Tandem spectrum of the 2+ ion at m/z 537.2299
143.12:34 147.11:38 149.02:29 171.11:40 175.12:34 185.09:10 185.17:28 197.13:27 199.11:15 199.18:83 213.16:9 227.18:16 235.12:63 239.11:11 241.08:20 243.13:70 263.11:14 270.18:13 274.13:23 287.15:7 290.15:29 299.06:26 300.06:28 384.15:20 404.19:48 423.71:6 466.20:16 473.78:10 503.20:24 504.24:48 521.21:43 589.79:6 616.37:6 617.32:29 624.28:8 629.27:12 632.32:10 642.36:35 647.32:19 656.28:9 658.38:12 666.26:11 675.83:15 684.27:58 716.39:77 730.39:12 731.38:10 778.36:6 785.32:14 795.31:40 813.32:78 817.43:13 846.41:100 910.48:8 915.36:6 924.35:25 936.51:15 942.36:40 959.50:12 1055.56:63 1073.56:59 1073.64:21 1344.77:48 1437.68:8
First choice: HPGGGDYEEL (99%)
Chemical formula: C46H64N12O18; Theoretical neutral mass: 1072.4462 Da; Precursor mass error: -0.8 ppm; Cleavages seen: 5 of 9; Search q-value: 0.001; Organism: Mus musculus; Precursor neutral mass: 1072.445 Da; Order taken from the database: H1-P2, G3-D6
Peak identities:
143.12 34 unknown
147.11 38 unknown
149.02 29 unknown
171.11 40 unknown
175.12 34 unknown
185.09 10 unknown
185.17 28 unknown
197.13 27 unknown
199.11 15 unknown
199.18 83 unknown
213.16 9 unknown
227.18 16 unknown
235.12 63 b2
239.11 11 unknown
241.08 20 unknown
243.13 70 y2-H2O
263.11 14 unknown
270.18 13 unknown
274.13 23 b3-H2O
287.15 7 unknown
290.15 29 unknown
299.06 26 unknown
300.06 28 unknown
384.15 20 internal-PGGGD
404.19 48 unknown
423.71 6 unknown
466.20 16 unknown
473.78 10 unknown
503.20 24 b6-H2O
504.24 48 unknown
521.21 43 b6
589.79 6 unknown
616.37 6 unknown
617.32 29 unknown
624.28 8 unknown
629.27 12 unknown
632.32 10 unknown
642.36 35 unknown
647.32 19 unknown
656.28 9 a7
658.38 12 unknown
666.26 11 b7-H2O
675.83 15 unknown
684.27 58 b7
716.39 77 unknown
730.39 12 unknown
731.38 10 unknown
778.36 6 unknown
785.32 14 a8
795.31 40 b8-H2O
813.32 78 b8
817.43 13 unknown
846.41 100 unknown
910.48 8 unknown
915.36 6 unknown
924.35 25 b9-H2O
936.51 15 unknown
942.36 40 b9
959.50 12 unknown
1055.56 63 unknown
1073.56 59 unknown
1073.64 21 unknown
1344.77 48 unknown
1437.68 8 unknown

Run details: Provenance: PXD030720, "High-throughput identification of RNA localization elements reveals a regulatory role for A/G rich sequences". The material is from Mus musculus. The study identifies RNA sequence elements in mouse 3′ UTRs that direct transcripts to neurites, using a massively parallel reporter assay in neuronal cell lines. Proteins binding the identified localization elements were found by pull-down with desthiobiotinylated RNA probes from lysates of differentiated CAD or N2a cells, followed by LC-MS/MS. Experimental condition: material: RNA pull-down eluate from differentiated neuronal cell lysate; extract: desthiobiotinylated RNA affinity purification. The enzyme used for digestion was trypsin. Measurements were performed with Q Exactive HF as the instrument. The software merged each recognised isotope cluster into one peak at charge 1.